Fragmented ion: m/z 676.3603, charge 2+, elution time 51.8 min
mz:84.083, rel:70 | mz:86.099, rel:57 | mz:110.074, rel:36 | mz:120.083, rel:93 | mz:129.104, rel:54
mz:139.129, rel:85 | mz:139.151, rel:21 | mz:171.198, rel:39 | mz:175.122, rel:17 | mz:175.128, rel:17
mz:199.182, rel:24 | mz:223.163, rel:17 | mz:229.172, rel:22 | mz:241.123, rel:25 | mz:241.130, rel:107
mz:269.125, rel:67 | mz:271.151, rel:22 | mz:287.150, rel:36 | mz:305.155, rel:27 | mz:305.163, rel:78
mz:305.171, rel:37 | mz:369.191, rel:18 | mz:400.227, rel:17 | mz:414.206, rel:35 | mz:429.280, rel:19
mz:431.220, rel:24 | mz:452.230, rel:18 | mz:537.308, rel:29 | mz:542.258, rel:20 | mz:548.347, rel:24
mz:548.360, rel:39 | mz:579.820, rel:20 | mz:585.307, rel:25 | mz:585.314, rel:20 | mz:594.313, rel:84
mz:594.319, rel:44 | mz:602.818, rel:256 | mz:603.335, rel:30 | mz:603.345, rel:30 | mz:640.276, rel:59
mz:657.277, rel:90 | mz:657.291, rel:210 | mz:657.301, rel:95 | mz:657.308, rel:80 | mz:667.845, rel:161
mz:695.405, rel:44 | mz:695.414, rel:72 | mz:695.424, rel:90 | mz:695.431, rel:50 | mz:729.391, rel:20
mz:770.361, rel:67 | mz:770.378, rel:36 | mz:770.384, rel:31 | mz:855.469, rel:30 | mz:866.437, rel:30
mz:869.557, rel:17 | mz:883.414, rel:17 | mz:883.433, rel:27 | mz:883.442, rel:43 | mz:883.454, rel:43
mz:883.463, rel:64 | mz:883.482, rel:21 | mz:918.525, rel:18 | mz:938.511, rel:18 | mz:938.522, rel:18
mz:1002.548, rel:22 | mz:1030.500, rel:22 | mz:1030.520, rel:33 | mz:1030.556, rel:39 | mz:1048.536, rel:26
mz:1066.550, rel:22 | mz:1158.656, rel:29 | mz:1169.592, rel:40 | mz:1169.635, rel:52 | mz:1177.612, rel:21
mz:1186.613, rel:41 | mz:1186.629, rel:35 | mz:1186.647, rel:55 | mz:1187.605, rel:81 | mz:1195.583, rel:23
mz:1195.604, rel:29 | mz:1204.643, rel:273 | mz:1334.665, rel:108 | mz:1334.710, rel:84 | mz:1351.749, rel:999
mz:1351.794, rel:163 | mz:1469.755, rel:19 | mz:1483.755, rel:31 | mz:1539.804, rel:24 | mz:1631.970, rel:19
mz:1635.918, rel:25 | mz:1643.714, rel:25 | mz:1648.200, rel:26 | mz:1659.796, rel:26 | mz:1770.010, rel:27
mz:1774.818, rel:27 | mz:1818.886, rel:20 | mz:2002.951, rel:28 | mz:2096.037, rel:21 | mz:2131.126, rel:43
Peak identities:
y5 695.424
y7 938.511
y8 1066.550
y9 1195.604
b3 414.206
b4 542.258
b5 657.291
b6 770.378
b7 883.463
b8 1030.520
b9 1186.629
y2-NH3 305.163
y3-NH3 452.230
y8-H2O 1048.536
y9-H2O 1177.612
b2-NH3 269.125
b5-NH3 640.276
b7-NH3 866.437
b9-NH3 1169.592
b9-NH3++ 585.307
a7 855.469
parent-NH3++ 667.845
L/I immonium 86.099
F immonium 120.083
Proposed sequence: REQQDLLFRF
Match confidence: very high
Alternatives: none
Modifications: none | Monoisotopic mass: 1350.7044 Da | Precursor error: +1.2 ppm | Backbone bonds with an ion: 9 of 9 | Protein: Sorting nexin-14 (SNX14, Q9Y5W7) | Species: Homo sapiens | Neutral mass: 1350.706 Da

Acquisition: Taxon: Homo sapiens. Conditions of this sample: strain: LCL 721.220; material: B-lymphoblast cell line; genotype: HLA-B*44:05 with tapasin; extract: MHC class I immunoaffinity purified peptides, acid eluted; fraction: 2. Sample preparation did not include digestion with a protease. Spectra were acquired on TripleTOF 5600.